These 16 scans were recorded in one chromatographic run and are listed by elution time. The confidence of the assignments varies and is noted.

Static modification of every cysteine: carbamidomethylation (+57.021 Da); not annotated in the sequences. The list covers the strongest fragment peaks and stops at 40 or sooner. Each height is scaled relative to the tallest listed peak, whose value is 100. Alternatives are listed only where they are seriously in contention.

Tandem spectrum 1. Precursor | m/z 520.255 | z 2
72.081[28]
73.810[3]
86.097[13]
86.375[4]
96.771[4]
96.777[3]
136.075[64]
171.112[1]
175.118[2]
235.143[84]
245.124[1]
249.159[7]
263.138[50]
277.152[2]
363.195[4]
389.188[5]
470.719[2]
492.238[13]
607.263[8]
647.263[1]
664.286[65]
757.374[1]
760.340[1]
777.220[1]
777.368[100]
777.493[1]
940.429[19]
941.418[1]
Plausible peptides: {"VYLGDETSR": "very high, 99%"}
Explained intensity: 96%
Assignments: 72.081: imm(V) | 86.097: imm(L/I) | 136.075: imm(Y) | 171.112: int LG | 175.118: y1 | 235.143: a2 | 245.124: b2-H2O | 249.159: int YL-CO | 263.138: b2 | 277.152: int YL | 363.195: y3 | 389.188: y7++ | 470.719: y8++ | 492.238: y4 | 607.263: y5 | 647.263: y6-NH3 | 664.286: y6 | 760.340: b7-H2O | 777.368: y7 | 940.429: y8

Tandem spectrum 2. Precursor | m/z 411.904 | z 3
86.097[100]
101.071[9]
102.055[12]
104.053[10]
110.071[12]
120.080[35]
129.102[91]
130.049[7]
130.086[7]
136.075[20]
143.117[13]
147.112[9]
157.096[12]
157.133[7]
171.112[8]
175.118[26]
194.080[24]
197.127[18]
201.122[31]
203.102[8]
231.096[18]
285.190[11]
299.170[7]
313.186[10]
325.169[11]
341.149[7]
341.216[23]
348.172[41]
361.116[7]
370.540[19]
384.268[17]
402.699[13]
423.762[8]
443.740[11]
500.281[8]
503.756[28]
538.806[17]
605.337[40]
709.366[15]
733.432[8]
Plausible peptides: not identified

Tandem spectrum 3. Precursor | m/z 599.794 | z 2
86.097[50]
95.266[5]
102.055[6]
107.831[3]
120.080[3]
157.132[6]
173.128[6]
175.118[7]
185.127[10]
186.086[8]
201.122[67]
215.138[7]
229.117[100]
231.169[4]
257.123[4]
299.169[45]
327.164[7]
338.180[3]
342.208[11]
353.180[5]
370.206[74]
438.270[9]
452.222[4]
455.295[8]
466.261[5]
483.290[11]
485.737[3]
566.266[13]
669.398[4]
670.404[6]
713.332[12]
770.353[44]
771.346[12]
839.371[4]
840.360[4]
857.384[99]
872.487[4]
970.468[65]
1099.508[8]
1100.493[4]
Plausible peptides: {"VEISGFNNYR": "very high, 99%"}
Explained intensity: 66%
Assignments: 86.097: imm(L/I) | 102.055: imm(E) | 120.080: imm(F) | 175.118: y1 | 201.122: a2 | 229.117: b2 | 338.180: y2 | 452.222: y3 | 485.737: y8++ | 566.266: y4 | 713.332: y5 | 770.353: y6 | 839.371: y7-H2O | 840.360: y7-NH3 | 857.384: y7 | 970.468: y8 | 1099.508: y9

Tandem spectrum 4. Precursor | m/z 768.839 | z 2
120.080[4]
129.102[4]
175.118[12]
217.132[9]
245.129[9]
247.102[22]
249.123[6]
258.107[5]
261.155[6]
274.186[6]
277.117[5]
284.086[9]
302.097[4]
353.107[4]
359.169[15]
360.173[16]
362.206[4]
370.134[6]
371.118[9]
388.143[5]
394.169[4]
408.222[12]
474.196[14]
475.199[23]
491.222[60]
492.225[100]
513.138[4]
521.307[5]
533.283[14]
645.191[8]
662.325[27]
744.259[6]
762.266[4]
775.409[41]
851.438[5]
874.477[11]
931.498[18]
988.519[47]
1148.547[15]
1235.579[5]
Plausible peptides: {"EGDSCGGVIECVVR": "very high, 99%"}
Explained intensity: 40%
Assignments: 175.118: y1 | 274.186: y2 | 284.086: b3-H2O | 302.097: b3 | 371.118: b4-H2O | 533.283: y4 | 645.191: b7-H2O | 662.325: y5 | 744.259: b8-H2O | 762.266: b8 | 775.409: y6 | 874.477: y7 | 931.498: y8 | 988.519: y9 | 1148.547: y10 | 1235.579: y11

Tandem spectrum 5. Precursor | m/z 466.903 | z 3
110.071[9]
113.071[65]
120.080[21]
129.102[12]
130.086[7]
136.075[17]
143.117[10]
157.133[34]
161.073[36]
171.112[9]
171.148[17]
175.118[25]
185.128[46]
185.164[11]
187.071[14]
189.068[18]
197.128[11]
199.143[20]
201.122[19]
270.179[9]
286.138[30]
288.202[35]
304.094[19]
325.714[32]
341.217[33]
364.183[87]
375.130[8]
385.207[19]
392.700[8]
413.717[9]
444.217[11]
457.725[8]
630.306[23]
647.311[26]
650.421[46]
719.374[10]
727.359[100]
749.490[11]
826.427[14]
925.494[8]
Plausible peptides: {"GMDAVVVPGGFGHR": "very high, 99%"}
Explained intensity: 46%
Assignments: 110.071: imm(H) | 120.080: imm(F) | 161.073: a2 | 175.118: y1 | 189.068: b2 | 270.179: int AVV | 286.138: int DAV | 304.094: b3 | 364.183: y7++ | 375.130: b4 | 385.207: int DAVV | 413.717: y8++ | 630.306: y6 | 727.359: y7 | 826.427: y8 | 925.494: y9

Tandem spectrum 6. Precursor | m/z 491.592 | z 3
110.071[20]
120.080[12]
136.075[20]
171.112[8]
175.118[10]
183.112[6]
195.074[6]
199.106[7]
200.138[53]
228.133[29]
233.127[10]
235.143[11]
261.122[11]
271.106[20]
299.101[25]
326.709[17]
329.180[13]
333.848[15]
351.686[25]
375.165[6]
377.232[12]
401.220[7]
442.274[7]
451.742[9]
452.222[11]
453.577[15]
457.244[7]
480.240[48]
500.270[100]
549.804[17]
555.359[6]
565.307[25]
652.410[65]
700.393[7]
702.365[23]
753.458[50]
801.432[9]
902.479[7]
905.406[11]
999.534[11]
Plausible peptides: {"NPYVPTVHLNYR": "very high, 99%"}
Explained intensity: 43%
Assignments: 110.071: imm(H) | 136.075: imm(Y) | 175.118: y1 | 195.074: b2-NH3 | 351.686: y5++ | 375.165: b3 | 401.220: y6++ | 451.742: y7++ | 452.222: y3 | 453.577: y11+++ | 457.244: int PYVP | 500.270: y8++ | 549.804: y9++ | 565.307: y4 | 702.365: y5 | 801.432: y6 | 902.479: y7 | 999.534: y8

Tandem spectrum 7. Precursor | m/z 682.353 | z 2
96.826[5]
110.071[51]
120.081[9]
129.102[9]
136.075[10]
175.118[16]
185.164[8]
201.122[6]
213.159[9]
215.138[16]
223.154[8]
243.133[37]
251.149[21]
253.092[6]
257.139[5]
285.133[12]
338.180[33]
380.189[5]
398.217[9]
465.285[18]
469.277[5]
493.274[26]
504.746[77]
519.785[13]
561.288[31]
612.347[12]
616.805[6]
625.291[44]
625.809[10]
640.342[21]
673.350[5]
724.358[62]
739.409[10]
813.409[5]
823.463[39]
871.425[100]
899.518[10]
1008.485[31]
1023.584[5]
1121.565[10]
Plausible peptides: {"LELHFIGSEYR": "very high, 99%"}
Explained intensity: 77%
Assignments: 110.071: imm(H) | 120.081: imm(F) | 136.075: imm(Y) | 175.118: y1 | 215.138: a2 | 223.154: int LH-CO | 243.133: b2 | 251.149: int LH | 257.139: int HF-CO | 285.133: int HF | 338.180: y2 | 380.189: int ELH | 398.217: int LHF | 493.274: b4 | 504.746: y8++ | 561.288: y9++ | 612.347: a5 | 616.805: y10-H2O++ | 625.809: y10++ | 640.342: b5 | 673.350: p-H2O++ | 724.358: y6 | 871.425: y7 | 1008.485: y8 | 1121.565: y9

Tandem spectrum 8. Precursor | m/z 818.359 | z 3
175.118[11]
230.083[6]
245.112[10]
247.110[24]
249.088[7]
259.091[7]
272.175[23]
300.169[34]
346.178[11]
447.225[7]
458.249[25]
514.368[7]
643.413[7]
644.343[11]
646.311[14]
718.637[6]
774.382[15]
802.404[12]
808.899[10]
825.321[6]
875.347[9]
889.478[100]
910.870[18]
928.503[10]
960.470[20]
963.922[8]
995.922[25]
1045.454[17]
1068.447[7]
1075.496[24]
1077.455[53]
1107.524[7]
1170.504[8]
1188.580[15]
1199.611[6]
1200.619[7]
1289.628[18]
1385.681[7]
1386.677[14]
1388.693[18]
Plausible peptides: {"IWYGIATAHDFESHDGM(ox)TEEK": "high, 90%"}
Explained intensity: 33%
Assignments: 245.112: y4-NH3++ | 272.175: a2 | 300.169: b2 | 718.637: y19+++ | 825.321: y7 | 875.347: y15++ | 910.870: y16++ | 963.922: y18-CH4SO++ | 995.922: y18++ | 1045.454: y19-CH4SO++ | 1068.447: y19-H2O++ | 1077.455: y19++

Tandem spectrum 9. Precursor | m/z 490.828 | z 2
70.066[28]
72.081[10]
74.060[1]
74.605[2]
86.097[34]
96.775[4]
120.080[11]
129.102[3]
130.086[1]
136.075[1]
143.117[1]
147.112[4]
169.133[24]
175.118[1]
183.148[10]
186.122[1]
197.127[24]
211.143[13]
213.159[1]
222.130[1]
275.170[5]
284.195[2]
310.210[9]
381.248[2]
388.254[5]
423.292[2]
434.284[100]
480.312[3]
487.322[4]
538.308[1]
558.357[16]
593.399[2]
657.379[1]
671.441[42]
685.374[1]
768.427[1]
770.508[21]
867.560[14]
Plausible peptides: {"IPVLAVIGAK": "very high, 99%"}
Explained intensity: 93%
Assignments: 70.066: imm(P) | 72.081: imm(V) | 86.097: imm(L/I) | 129.102: y1-H2O | 130.086: y1-NH3 | 147.112: y1 | 169.133: int PV-CO | 183.148: a2 | 197.127: int PV | 211.143: b2 | 213.159: int VL | 275.170: y3 | 284.195: int VLA | 310.210: b3 | 381.248: int PVLA | 388.254: y4 | 423.292: b4 | 434.284: y9++ | 480.312: int PVLAV | 487.322: y5 | 558.357: y6 | 593.399: b6 | 671.441: y7 | 770.508: y8 | 867.560: y9

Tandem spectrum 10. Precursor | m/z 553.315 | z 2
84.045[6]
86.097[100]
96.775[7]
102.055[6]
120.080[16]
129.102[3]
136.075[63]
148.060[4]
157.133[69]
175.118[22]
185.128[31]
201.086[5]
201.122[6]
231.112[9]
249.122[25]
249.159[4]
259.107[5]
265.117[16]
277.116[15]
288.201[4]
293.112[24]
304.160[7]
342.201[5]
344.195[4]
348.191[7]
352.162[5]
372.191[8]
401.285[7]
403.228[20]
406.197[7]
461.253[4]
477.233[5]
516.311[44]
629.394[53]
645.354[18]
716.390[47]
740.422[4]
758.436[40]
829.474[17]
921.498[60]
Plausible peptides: {"ALYELLVER": "very high, 99%"}
Explained intensity: 74%
Assignments: 84.045: imm(E-H2O) | 86.097: imm(L/I) | 102.055: imm(E) | 136.075: imm(Y) | 157.133: a2 | 175.118: y1 | 185.128: b2 | 265.117: int YE-CO | 293.112: int YE | 304.160: y2 | 342.201: int LVE | 348.191: b3 | 403.228: y3 | 406.197: int LYE | 461.253: y7++ | 477.233: b4 | 516.311: y4 | 629.394: y5 | 740.422: y6-H2O | 758.436: y6 | 921.498: y7

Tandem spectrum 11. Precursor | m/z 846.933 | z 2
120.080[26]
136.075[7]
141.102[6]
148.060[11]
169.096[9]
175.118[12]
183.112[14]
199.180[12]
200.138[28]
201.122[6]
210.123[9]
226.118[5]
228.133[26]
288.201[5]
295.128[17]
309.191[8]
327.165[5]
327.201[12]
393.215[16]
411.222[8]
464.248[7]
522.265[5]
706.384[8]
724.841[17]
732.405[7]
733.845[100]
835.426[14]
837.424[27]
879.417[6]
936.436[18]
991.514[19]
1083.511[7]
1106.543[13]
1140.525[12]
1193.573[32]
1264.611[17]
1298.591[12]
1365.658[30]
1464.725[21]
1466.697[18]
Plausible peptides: {"LIPAGTGFGGFEEELR": "very high, 99%"}
Explained intensity: 38%
Assignments: 120.080: imm(F) | 175.118: y1 | 199.180: a2 | 226.118: int PAG | 288.201: y2 | 327.165: int PAGT | 724.841: y14-H2O++ | 733.845: y14++ | 879.417: y7 | 936.436: y8 | 1083.511: y9 | 1140.525: y10 | 1298.591: y12

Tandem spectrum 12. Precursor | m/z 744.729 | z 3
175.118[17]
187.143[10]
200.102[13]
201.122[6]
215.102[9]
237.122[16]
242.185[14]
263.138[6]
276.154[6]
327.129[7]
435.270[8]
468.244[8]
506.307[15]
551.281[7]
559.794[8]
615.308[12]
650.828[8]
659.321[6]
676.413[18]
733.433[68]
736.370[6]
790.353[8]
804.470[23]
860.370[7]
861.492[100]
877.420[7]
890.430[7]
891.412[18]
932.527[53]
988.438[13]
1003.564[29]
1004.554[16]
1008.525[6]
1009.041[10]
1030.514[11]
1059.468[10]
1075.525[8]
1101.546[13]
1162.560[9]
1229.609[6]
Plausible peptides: {"IKPGGDVFSEAQAAGAGGLAFIR": "very high, 99%"}
Explained intensity: 70%
Assignments: 175.118: y1 | 200.102: int AQ | 215.102: int DV | 242.185: b2 | 327.129: int PGGD | 435.270: y3 | 506.307: y4 | 551.281: b11++ | 615.308: b12++ | 650.828: b13++ | 676.413: y6 | 733.433: y7 | 804.470: y8 | 861.492: y9 | 932.527: y10 | 1003.564: y11 | 1030.514: b10 | 1101.546: b11 | 1229.609: b12

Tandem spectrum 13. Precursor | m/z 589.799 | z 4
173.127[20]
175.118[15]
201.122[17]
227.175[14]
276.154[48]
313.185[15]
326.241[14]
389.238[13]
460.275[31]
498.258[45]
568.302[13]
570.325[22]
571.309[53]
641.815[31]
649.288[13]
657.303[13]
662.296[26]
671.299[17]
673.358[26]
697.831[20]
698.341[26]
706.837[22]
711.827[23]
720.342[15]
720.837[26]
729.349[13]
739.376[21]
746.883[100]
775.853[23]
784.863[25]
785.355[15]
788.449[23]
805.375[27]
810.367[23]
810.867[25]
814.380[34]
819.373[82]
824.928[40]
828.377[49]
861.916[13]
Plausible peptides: unknown

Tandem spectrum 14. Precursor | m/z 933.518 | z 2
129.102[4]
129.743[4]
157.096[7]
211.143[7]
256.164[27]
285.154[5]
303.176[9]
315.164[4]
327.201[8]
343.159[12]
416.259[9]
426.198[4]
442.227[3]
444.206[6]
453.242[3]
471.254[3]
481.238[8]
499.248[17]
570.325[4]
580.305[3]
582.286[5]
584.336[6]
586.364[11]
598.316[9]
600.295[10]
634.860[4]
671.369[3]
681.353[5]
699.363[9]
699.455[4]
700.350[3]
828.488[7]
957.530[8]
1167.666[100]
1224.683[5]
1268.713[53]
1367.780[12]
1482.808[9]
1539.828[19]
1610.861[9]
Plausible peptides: {"GVVAGDRPQRLAETLQR": "high, 90%"}
Explained intensity: 35%
Assignments: 129.102: a2 | 157.096: b2 | 256.164: b3 | 303.176: y2 | 327.201: b4 | 343.159: int VAGD | 416.259: y3 | 471.254: a6 | 481.238: b6-H2O | 499.248: b6 | 1367.780: y11 | 1482.808: y12 | 1539.828: y13 | 1610.861: y14

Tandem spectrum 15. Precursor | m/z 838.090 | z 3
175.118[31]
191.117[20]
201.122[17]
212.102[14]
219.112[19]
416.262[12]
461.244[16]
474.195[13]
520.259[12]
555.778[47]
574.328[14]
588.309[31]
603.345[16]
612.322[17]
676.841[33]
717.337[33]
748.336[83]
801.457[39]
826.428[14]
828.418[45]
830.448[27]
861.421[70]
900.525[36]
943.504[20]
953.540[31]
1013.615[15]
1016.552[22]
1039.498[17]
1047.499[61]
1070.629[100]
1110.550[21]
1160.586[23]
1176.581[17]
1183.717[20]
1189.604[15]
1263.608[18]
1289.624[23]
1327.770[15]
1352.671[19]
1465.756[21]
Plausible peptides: {"IRQDISDPNALELWLCGDQIR": "very high, 99%"}
Explained intensity: 55%
Assignments: 175.118: y1 | 191.117: b3-NH3++ | 201.122: int IS | 212.102: int PN | 416.262: y3 | 520.259: b9++ | 555.778: b10++ | 588.309: y5 | 612.322: b11++ | 676.841: b12++ | 748.336: y6 | 826.428: b14++ | 828.418: b7 | 861.421: y7 | 1047.499: y8 | 1110.550: b10 | 1160.586: y9 | 1289.624: y10 | 1352.671: b12 | 1465.756: b13

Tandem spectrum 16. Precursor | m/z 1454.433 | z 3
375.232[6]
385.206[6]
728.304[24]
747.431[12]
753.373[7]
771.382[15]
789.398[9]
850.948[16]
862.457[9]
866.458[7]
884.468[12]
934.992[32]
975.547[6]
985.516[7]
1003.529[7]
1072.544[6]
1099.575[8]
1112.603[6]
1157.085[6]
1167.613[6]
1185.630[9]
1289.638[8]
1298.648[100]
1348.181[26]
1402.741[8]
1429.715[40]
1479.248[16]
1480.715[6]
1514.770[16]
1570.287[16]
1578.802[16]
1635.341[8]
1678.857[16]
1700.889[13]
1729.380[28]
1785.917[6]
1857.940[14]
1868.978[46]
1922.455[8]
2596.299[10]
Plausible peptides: no peptide assigned

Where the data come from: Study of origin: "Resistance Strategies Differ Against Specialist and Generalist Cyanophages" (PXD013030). The sample: organism: Synechococcus; treatment: cyanophage infection. Digestion: trypsin. The spectra come from Q Exactive, and fragmentation was by HCD.